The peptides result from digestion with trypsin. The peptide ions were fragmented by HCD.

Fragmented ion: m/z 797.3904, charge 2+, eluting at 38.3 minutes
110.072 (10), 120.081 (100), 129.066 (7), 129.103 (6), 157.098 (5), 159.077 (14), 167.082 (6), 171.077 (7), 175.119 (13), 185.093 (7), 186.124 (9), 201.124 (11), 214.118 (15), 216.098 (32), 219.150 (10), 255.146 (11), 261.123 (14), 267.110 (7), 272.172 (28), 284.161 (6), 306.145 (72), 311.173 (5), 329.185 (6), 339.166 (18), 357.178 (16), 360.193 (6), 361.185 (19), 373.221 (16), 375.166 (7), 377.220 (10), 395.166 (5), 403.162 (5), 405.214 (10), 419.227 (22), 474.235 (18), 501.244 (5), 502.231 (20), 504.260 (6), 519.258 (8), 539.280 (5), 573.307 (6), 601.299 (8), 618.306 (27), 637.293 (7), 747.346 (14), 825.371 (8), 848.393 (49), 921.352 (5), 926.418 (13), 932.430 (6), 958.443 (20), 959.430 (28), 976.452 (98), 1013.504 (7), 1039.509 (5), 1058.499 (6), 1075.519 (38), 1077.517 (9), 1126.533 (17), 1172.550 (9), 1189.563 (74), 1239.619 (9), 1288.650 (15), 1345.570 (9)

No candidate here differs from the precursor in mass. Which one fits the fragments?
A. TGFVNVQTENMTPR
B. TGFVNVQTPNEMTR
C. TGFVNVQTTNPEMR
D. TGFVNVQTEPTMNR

A, peptide TGFVNVQTENMTPR.

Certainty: very high
Fragment assignments:
mz,ion
175.119,y1+
272.172,y2+
373.221,y3+
504.260,y4+
618.306,y5+
747.346,y6+
848.393,y7+
976.452,y8+
1075.519,y9+
1189.563,y10+
159.077,b2+
306.145,b3+
405.214,b4+
519.258,b5+
255.146,y2-NH3+
958.443,y8-H2O+
1058.499,y9-NH3+
501.244,b5-H2O+
502.231,b5-NH3+
601.299,b6-NH3+
377.220,a4+
186.124,int VN-CO
214.118,int VN
311.173,int VQT-H2O
329.185,int VQT
361.185,int FVN
120.081,imm F